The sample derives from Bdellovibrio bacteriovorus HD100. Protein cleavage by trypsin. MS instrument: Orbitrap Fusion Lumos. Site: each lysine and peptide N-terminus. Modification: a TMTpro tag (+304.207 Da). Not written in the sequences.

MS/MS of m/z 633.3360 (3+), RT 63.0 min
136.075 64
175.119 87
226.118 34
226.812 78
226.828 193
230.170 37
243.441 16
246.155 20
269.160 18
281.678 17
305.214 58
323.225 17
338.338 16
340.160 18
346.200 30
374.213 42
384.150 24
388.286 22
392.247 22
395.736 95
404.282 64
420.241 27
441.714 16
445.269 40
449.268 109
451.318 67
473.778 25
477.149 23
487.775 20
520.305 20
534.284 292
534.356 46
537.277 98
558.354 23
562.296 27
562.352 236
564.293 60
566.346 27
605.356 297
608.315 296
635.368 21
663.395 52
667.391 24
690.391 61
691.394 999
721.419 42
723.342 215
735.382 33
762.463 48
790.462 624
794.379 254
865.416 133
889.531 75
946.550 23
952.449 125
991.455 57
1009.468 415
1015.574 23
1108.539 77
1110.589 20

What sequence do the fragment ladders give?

The precursor has m/z 633.3360 and charge 3+, which gives a neutral mass of 1896.986 Da.

The y series goes from the C-terminus, and its starting value is water plus a proton (19.018):
y1 175.119: +156.101 = R
y2 246.155: +71.036 = A
y3 374.213: +128.058 = Q
y4 537.277: +163.064 = Y
y5 608.315: +71.038 = A
y6 723.342: +115.027 = D
y7 794.379: +71.037 = A
y8 865.416: +71.037 = A
y9 952.449: +87.033 = S
y10 1009.468: +57.019 = G
y11 1108.539: +99.071 = V
Between the last y ion and the whole peptide (MH+): 789.45 = an unassigned stretch

From a start of one proton (1.007), the b ions read from the N-terminal end:
b1 392.247: +391.240 = S with the terminal +304.21
b2 449.268: +57.021 = G
b3 562.352: +113.084 = L/I
b4 691.394: +129.042 = E
b5 790.462: +99.068 = V
b6 889.531: +99.069 = V
b7 946.550: +57.019 = G

The peptide assignment is SGLEVVGSAADAYQAR, for which the calculated mass is 1896.987 Da. Telling L from I takes more than these masses.

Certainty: 0.99
Peak labels: imm(Y) = 136.075 | y1 = 175.119 | y2 = 246.155 | whole tag = 305.214 | y3 = 374.213 | b1 = 392.247 | b2 = 449.268 | a3 = 534.356 | y4 = 537.277 | b3 = 562.352 | y5 = 608.315 | a4 = 663.395 | b4 = 691.394 | y6 = 723.342 | a5 = 762.463 | b5 = 790.462 | y7 = 794.379 | y8 = 865.416 | b6 = 889.531 | b7 = 946.550 | y9 = 952.449 | y10-H2O = 991.455 | y10 = 1009.468 | b8-H2O = 1015.574 | y11 = 1108.539